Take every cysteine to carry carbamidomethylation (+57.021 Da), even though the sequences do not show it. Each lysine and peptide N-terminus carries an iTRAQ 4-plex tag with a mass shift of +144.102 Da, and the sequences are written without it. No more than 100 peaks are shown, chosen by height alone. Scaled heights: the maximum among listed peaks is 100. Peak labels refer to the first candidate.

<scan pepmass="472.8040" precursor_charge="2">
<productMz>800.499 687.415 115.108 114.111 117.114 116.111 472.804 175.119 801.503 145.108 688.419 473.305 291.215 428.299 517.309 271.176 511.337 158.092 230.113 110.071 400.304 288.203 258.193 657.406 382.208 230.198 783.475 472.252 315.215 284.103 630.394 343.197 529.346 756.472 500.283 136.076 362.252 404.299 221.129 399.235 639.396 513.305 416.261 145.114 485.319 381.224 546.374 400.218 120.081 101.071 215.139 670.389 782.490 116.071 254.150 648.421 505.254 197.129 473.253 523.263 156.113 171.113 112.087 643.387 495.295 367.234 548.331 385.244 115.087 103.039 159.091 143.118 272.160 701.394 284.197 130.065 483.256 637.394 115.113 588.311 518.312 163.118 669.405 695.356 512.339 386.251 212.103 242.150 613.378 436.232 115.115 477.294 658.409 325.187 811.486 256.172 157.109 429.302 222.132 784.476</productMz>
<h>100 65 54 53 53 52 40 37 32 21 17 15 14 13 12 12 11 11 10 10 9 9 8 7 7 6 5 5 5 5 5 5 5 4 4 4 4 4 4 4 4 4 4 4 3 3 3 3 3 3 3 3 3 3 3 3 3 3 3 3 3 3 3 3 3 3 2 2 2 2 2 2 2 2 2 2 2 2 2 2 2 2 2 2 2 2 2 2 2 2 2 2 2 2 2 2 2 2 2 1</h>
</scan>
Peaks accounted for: 175.119 [y1 +R]; 288.203 [y2 +L]; 416.261 [y3 +Q]; 517.309 [y4 +T]; 630.394 [y5 +I]; 687.415 [y6 +G]; 258.193 [b1 +L]; 315.215 [b2 +G]; 428.299 [b3 +I]; 529.346 [b4 +T]; 657.406 [b5 +Q]; 157.109 [y1-H2O]; 158.092 [y1-NH3]; 271.176 [y2-NH3]; 399.235 [y3-NH3]; 500.283 [y4-NH3]; 669.405 [y6-H2O]; 670.389 [y6-NH3]; 511.337 [b4-H2O]; 639.396 [b5-H2O]; 230.198 [a1]; 400.304 [a3]; 472.804 [prec^2+]; 143.118 [internal-GI-CO]; 171.113 [internal-GI]; 197.129 [internal-IT-H2O]; 212.103 [internal-TQ-H2O]; 215.139 [internal-IT]; 230.113 [internal-TQ]; 242.150 [internal-QL]; 254.150 [internal-GIT-H2O]; 272.160 [internal-GIT]; 325.187 [internal-ITQ-H2O]; 343.197 [internal-ITQ]; 400.218 [internal-GITQ]; 101.071 [imm Q]; 112.087 [imm R-NH3]; 145.108 [intact tag]; 114.111 [reporter ion]; 115.108 [reporter ion]; 115.113 [reporter ion]; 115.115 [reporter ion]; 116.111 [reporter ion]; 117.114 [reporter ion]; 429.302 [b3 M+1]; 473.305 [prec^2+ M+1]; 512.339 [b4-H2O M+1]; 518.312 [y4 M+1]; 658.409 [b5 M+1]; 688.419 [y6 M+1]
Likeliest peptide: LGITQLR
Match probability: 0.99
Monoisotopic mass: 943.5937 Da; Precursor mass error: -0.2 ppm; Intensity explained: 67%; Cleavages seen: 6 of 6; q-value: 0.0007; Protein match: Phenylalanine--tRNA ligase alpha subunit (Farsa, Q8C0C7); Position in protein: 398-404; Species: Mus musculus; Precursor neutral mass: 943.593 Da; Order taken from the database: none

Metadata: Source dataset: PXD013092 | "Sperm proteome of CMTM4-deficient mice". Sample source (organism): Mus musculus. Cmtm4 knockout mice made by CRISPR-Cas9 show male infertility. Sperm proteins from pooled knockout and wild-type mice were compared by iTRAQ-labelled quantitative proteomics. Recorded for this sample: material: sperm; itraq mix: Cmtm4 knockout and wild type. Proteins were proteolysed with trypsin. For these measurements the instrument was Q Exactive.